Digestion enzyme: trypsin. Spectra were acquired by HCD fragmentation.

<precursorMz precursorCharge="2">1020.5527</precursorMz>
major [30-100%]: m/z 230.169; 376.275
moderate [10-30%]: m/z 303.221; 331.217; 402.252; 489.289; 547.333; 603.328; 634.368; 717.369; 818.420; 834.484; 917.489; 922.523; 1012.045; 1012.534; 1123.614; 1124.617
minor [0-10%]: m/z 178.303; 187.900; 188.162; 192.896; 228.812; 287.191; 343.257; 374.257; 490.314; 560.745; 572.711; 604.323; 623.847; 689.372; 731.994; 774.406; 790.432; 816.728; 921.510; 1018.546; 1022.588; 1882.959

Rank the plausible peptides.
(+229.16)-TASNNTVTTSSLSGNK(+229.16) 99%

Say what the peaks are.
y1 +K(+229.16) (376.275), y2 +N (490.314), y3 +G (547.333), y4 +S (634.368), y6 +SL (834.484), y7 +S (921.510), y9 +TT (1123.614), b1 +(+229.16)-T (331.217), b2 +A (402.252), b3 +S (489.289), b4 +N (603.328), b5 +N (717.369), b6 +T (818.420), b7 +V (917.489), b8 +T (1018.546), a1 (303.221), a2 (374.257), a5 (689.372), prec-17^2+ (1012.045), tag ion (230.169), y9 isotope (1124.617)

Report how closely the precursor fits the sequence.
Calculation gives m/z 1020.5523, hence an error of +0.4 ppm.

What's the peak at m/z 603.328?
m/z 603.328 corresponds to b4, i.e. the first 4 residues (TASN), charge 1+.

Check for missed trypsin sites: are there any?
No, none.

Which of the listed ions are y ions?
y1, y2, y3, y4, y6, y7 and y9.